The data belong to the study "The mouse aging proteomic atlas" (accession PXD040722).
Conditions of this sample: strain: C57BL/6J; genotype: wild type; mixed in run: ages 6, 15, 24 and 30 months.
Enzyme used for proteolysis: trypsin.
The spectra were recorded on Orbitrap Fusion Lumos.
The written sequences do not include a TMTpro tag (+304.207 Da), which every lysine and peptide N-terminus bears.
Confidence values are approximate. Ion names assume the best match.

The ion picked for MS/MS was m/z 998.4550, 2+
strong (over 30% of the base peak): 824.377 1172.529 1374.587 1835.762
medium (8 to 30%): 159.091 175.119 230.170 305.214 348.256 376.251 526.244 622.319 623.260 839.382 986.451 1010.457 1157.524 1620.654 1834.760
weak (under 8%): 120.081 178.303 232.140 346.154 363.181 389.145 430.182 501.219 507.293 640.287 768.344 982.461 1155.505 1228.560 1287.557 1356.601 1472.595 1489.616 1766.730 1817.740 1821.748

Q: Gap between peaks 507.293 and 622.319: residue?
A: That is a gap of 115.026, so it matches aspartate (D) (residue mass 115.027).

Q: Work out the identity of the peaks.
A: 175.119 (y(1) +R), 232.140 (y(2) +G), 363.181 (y(3) +M), 526.244 (y(4) +Y), 640.287 (y(5) +N), 768.344 (y(6) +Q), 839.382 (y(7) +A), 986.451 (y(8) +F), 1172.529 (y(9) +W), 1287.557 (y(10) +D), 1374.587 (y(11) +S), 1489.616 (y(12) +D), 1620.654 (y(13) +M), 376.251 (b(1) +A), 507.293 (b(2) +M), 622.319 (b(3) +D), 824.377 (b(5) +SD), 1010.457 (b(6) +W), 1157.524 (b(7) +F), 1228.560 (b(8) +A), 346.154 (y(3)-17), 623.260 (y(5)-17), 1155.505 (y(9)-17), 1472.595 (y(12)-17), 348.256 (a(1)), 982.461 (a(6)), 389.145 (int(SDW)), 120.081 (Imm-F), 159.091 (Imm-W), 305.214 (tag ion)

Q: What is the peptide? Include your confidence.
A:
1. AMDSDWFAQNYMGR | near certain, 99%

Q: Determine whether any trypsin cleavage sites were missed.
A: Missed sites: 0.

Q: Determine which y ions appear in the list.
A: y1, y2, y3, y4, y5, y6, y7, y8, y9, y10, y11, y12 and y13.

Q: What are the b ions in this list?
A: b1, b2, b3, b5, b6, b7 and b8.

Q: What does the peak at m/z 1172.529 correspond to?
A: m/z 1172.529, ion y(9), the last 9 residues (WFAQNYMGR), charge 1+.